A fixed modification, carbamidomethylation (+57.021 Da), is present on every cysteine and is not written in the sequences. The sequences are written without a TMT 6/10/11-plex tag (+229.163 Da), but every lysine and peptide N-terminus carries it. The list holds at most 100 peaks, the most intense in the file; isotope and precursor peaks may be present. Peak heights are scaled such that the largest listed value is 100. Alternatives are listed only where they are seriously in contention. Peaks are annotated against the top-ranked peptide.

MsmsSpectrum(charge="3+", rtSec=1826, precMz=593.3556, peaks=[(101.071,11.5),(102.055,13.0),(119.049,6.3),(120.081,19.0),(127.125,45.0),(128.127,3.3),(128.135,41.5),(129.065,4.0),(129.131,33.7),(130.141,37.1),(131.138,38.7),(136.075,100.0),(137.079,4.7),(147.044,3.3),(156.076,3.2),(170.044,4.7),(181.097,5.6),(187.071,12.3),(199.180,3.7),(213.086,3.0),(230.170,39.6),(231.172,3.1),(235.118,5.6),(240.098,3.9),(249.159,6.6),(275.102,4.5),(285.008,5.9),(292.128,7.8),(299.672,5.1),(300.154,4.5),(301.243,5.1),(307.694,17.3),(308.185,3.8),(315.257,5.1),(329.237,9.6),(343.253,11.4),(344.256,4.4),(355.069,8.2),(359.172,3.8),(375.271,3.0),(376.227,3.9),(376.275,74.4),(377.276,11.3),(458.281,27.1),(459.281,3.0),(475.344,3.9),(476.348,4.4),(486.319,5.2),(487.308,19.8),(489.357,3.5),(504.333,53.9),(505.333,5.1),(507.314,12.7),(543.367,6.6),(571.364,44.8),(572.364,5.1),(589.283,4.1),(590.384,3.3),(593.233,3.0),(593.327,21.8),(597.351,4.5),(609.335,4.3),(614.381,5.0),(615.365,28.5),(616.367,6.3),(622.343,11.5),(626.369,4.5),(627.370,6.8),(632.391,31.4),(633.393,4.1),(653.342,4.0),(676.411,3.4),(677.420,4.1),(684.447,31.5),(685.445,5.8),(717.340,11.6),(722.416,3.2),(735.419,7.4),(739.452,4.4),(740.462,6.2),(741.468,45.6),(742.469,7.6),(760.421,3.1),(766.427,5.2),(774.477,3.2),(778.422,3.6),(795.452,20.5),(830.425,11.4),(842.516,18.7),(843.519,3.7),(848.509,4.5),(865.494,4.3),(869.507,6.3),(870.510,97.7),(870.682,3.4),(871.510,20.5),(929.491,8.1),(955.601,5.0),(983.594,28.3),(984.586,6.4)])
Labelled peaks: Imm-Q 101.07, Imm-E 102.06, tag reporter 127.13, tag reporter 128.13, tag reporter 128.14, tag reporter 129.13, tag reporter 130.14, tag reporter 131.14, Imm-Y 136.08, Imm-Y+i 137.08, int. GE 187.07, whole tag 230.17, whole tag+i 231.17, int. YQ 292.13, int. LGE 300.15, a1 301.24, y3-NH3²⁺ 308.19, b1 329.24, y1 376.28, y1+i 377.28, b2 458.28, b2+i 459.28, y2-H2O 486.32, y2-NH3 487.31, y2 504.33, y2+i 505.33, a3 543.37, b3 571.36, b3+i 572.36, y3-H2O 614.38, y3-NH3 615.37, y3-NH3+i 616.37, y3 632.39, y3+i 633.39, b4 684.45, b4+i 685.45, b5 741.47, b5+i 742.47, y4-NH3 778.42, y4 795.45, a6 842.52, a6+i 843.52, b6 870.51, b6+i 871.51, a7 955.60, b7 983.59
Candidates, best first: {"VEILGELYQQK": "99%"}
Formula: C76[13C]8H138N16[15N]2O23
Calculated monoisotopic mass: 1777.0391 Da
Error: +3.3 ppm
Intensity explained: 76%
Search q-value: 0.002
Source protein: Transport and Golgi organization protein 1 homolog (MIA3, A0A8V0YZN6)
Residues: 1601-1611
Residues whose order the peaks leave open: none

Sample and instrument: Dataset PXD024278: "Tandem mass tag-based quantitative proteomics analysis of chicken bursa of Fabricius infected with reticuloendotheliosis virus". The sample was prepared from Gallus gallus. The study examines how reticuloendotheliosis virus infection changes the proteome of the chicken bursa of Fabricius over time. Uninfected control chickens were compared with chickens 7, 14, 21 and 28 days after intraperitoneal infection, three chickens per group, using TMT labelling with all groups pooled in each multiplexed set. Bursa ground in liquid nitrogen, TCA/acetone precipitation, SDS lysis, trypsin digestion, TMT labelling and pooling, high-pH reversed-phase fractionation into 6 fractions; nanoLC (EASY-nLC 1000) Q Exactive Plus DDA. Experimental condition: strain: specific-pathogen-free chicken; material: bursa of Fabricius; fraction: 5. The peptides result from digestion with trypsin. Mass spectrometer: Q Exactive Plus. Fragmentation method: HCD.